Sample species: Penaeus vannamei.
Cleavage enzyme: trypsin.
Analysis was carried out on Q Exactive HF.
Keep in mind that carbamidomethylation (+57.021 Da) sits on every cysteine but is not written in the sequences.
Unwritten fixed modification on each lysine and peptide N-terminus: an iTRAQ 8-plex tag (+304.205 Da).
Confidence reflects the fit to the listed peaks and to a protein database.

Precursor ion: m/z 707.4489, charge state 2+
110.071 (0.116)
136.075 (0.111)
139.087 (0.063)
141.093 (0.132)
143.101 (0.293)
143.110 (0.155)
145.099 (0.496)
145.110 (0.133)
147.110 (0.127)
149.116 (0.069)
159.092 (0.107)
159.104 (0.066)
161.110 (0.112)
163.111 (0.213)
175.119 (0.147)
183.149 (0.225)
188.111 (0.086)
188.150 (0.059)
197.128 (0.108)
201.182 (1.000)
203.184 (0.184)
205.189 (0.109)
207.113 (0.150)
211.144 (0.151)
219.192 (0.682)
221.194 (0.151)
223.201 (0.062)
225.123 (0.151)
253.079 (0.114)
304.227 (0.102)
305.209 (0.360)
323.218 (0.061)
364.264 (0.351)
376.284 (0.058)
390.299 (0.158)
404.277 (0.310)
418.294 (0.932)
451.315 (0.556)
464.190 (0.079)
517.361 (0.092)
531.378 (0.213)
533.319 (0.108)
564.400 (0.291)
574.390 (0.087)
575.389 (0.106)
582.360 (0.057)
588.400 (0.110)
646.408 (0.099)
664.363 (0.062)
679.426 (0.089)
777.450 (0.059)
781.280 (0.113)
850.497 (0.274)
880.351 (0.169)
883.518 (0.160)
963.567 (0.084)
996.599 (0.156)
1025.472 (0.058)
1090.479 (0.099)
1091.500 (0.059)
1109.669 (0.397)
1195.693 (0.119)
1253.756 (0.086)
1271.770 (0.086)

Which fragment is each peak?
b1 418.294, y1 451.315, intact tag 305.209, y2 564.400, b5 850.497, b2 531.378, y5 883.518, a1 390.299, y6 996.599, b3 588.400, y3 679.426, b6 963.567

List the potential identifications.
LLGFDIK
Posterior probability: 99%

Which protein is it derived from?
Putative beta-tubulin (C7M84_019241, A0A423SFE4), residues 486 to 492; number of other genes with the same peptide: 2.

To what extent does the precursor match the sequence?
We calculate m/z 707.4499, so the error is -1.4 ppm.